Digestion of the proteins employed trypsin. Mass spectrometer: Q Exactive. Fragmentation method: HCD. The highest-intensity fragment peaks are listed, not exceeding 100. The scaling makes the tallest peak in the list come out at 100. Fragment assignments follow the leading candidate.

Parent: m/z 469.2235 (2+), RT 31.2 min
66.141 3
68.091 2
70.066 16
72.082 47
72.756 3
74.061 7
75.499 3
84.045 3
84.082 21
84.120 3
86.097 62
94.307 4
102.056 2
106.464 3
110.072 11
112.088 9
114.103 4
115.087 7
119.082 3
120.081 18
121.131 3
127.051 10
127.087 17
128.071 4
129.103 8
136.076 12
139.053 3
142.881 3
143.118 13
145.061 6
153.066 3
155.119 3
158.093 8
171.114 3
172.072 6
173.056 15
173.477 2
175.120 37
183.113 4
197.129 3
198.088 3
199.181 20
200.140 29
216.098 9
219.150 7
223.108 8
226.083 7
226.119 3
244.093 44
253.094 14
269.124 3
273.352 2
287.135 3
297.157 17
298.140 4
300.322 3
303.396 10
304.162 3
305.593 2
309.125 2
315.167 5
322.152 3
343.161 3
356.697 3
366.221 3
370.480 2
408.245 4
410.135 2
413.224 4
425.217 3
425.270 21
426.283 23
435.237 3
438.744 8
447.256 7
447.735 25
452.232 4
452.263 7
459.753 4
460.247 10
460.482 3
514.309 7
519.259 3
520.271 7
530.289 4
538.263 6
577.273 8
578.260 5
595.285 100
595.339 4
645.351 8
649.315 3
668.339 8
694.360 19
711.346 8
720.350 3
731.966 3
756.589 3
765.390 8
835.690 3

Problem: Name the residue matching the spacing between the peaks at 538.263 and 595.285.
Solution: A gap of 57.022 fits glycine (G), residue mass 57.021.

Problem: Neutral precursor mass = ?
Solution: 936.432 Da [(m/z − 1.00728) × 2].

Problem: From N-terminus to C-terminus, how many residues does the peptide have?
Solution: It contains 9 residues.

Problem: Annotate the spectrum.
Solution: 175.12 = y(1), 304.16 = y(2), 538.26 = y(4), 595.29 = y(5), 765.39 = y(7), 173.06 = b(2), 244.09 = b(3), 343.16 = b(4), 158.09 = y(1)-NH3, 287.14 = y(2)-NH3, 577.27 = y(5)-H2O, 578.26 = y(5)-NH3, 226.08 = b(3)-H2O, 145.06 = a(2), 216.10 = a(3), 315.17 = a(4), 72.08 = V immonium, 84.05 = E-H2O immonium, 102.06 = E immonium, 112.09 = R-NH3 immonium, 120.08 = F immonium

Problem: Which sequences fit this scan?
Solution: GDAVGSFER
Chance of being right: 99%

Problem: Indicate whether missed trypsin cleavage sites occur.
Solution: No.